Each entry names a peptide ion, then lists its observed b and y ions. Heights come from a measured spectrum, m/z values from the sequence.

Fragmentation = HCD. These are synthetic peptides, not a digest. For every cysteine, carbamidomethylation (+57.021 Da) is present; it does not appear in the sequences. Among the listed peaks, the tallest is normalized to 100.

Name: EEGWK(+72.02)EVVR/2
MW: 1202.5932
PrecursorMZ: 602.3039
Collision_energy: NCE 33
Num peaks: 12
175.119 67 y1
259.092 8 b2
274.187 18 y2
316.114 5 b3
351.711 7 y5++
373.256 25 y3
444.751 7 y6++
502.298 71 y4
702.414 100 y5
888.494 15 y6
945.515 66 y7
1074.558 2 y8

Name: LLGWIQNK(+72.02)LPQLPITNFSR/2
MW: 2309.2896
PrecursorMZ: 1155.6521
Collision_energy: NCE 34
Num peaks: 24
175.119 8 y1
227.175 6 b2
262.151 4 y2
284.197 4 b3
409.219 2 y3
470.276 10 b4
523.262 3 y4
538.298 2 y9++
583.360 3 b5
624.310 5 y5
711.419 2 b6
737.394 4 y6
825.462 2 b7
834.447 30 y7
947.531 7 y8
1025.578 6 b8
1075.589 2 y9
1138.662 1 b9
1172.642 100 y10
1285.726 21 y11
1485.842 7 y12
1599.885 11 y13
1727.944 9 y14
1841.028 2 y15

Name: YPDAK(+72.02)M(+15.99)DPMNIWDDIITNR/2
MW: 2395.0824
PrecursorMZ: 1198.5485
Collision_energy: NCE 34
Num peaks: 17
175.119 49 y1
261.123 9 b2
289.162 16 y2
376.150 13 b3
390.210 34 y3
447.187 14 b4
503.294 20 y4
616.378 47 y5
647.304 19 b5
731.405 34 y6
846.432 21 y7
909.366 13 b7
1032.511 49 y8
1145.595 12 y9
1259.638 25 y10
1487.731 100 y12
1602.758 20 y13

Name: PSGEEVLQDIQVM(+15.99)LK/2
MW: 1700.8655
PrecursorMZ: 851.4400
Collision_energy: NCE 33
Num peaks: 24
147.113 24 y1
185.092 38 b2
242.114 25 b3
260.197 21 y2
371.156 78 b4
407.232 62 y3
500.199 100 b5
506.301 34 y4
599.267 77 b6
634.359 32 y5
712.351 23 b7
747.443 36 y6
840.410 18 b8
862.470 51 y7
955.437 28 b9
990.529 61 y8
1068.521 13 b10
1103.613 90 y9
1196.579 21 b11
1202.681 32 y10
1295.648 5 b12
1331.724 20 y11
1517.788 11 y13
1604.820 8 y14

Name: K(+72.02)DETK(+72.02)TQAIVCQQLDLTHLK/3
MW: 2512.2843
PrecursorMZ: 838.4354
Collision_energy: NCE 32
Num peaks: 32
147.113 19 y1
260.197 22 y2
316.150 44 b2
373.682 5 b5++
397.256 33 y3
420.253 2 y7++
424.206 27 b6++
445.193 38 b3
488.235 15 b7++
498.303 49 y4
523.754 100 b8++
546.241 15 b4
580.296 19 b9++
611.388 35 y5
629.830 4 b10++
677.861 1 y11++
709.845 7 b11++
726.414 44 y6
746.357 27 b5
769.922 1 y13++
773.875 4 b12++
833.951 2 y14++
839.499 80 y7
847.404 11 b6
967.557 36 y8
975.463 20 b7
1046.500 68 b8
1059.025 17 b17++
1095.616 35 y9
1159.584 21 b9
1258.652 9 b10
1418.683 1 b11

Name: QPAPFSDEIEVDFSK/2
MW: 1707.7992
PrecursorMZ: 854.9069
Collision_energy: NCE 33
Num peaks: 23
147.113 35 y1
226.119 19 b2
234.145 67 y2
297.156 35 b3
381.213 66 y3
496.240 67 y4
541.277 3 b5
595.309 37 y5
706.833 38 y12++
724.351 40 y6
742.351 7 y13++
743.336 2 b7
837.435 27 y7
872.378 3 b8
966.478 27 y8
985.463 3 b9
1081.505 30 y9
1114.505 5 b10
1168.537 100 y10
1315.605 29 y11
1412.658 41 y12
1483.695 18 y13
1562.701 3 b14

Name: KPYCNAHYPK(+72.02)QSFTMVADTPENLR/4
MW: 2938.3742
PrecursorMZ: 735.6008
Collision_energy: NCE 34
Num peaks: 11
175.119 97 y1
226.155 15 b2
314.674 25 y5++
402.246 12 y3
458.230 18 y8++
628.341 100 y5
663.292 9 b5
729.389 61 y6
844.416 98 y7
915.453 91 y8
1014.521 25 y9

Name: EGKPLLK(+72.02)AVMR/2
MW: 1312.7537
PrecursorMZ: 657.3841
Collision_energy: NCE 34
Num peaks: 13
175.119 24 y1
187.071 3 b2
306.159 3 y2
315.166 2 b3
405.228 3 y3
412.219 2 b4
476.265 10 y4
500.305 11 y8++
564.352 3 y9++
676.381 14 y5
789.465 20 y6
902.549 10 y7
999.602 100 y8

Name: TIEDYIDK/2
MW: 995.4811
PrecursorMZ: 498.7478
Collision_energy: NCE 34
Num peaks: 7
147.113 79 y1
215.139 42 b2
262.140 79 y2
375.224 29 y3
538.287 24 y4
653.314 16 y5
782.357 100 y6